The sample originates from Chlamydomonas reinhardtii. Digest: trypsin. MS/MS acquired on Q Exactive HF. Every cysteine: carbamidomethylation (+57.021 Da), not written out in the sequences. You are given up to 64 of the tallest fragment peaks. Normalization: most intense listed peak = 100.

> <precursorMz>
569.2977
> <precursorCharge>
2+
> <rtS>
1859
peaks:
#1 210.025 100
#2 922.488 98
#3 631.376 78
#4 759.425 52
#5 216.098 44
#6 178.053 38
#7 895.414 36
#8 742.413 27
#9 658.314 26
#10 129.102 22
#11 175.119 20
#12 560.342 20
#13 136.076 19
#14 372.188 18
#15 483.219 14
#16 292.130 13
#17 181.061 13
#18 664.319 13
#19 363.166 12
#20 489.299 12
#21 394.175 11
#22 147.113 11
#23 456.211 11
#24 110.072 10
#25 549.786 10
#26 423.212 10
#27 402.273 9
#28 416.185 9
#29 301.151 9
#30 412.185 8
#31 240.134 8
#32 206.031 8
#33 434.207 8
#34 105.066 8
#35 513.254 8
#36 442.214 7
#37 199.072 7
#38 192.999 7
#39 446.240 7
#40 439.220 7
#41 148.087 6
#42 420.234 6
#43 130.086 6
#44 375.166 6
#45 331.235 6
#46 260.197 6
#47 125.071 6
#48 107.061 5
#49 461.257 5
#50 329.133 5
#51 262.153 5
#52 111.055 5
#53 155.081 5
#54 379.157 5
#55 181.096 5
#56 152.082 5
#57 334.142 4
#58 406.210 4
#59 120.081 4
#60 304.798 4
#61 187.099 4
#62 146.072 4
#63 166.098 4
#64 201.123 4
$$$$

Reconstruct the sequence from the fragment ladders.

The neutral mass is 1136.581 Da for the 2+ precursor at m/z 569.2977.

Reading the y ions from the C-terminus, with water plus a proton (19.018) as the start:
y1 147.113: +128.095 = K
y2 260.197: +113.084 = L/I
y3 331.235: +71.038 = A
y4 402.273: +71.038 = A
y5 489.299: +87.026 = S
y6 560.342: +71.043 = A
y7 631.376: +71.034 = A
y8 759.425: +128.049 = Q
y9 922.488: +163.063 = Y
From the last y ion up to MH+: 215.10 = a gap consistent with N + T, or Q + S

The b ions, taken from the N-terminus, build up from a proton (1.007):
b2 216.098: +215.091 = a gap consistent with N + T, or Q + S
b3 379.157: +163.059 = Y

The steps fix [gap 215.091]YQAASAALK, where a mass stands for residues that they leave open. I and L are not distinguished.

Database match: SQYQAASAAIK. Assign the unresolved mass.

- SQ: calculated 215.091, observed 215.091
Peptide mass: 1136.583 Da (calculated).

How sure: high, 99%
Assigned peaks:
- y1, 147.113
- y2, 260.197
- y3, 331.235
- y4, 402.273
- y5, 489.299
- y6, 560.342
- y7, 631.376
- y8, 759.425
- y9, 922.488
- b2, 216.098
- b3, 379.157
- y1-H2O, 129.102
- y1-NH3, 130.086
- y8-NH3, 742.413
- b2-NH3, 199.072
- int QY, 292.130
- int AASA, 301.151
- int YQA, 363.166
- int YQAA, 434.207
- immonium Y, 136.076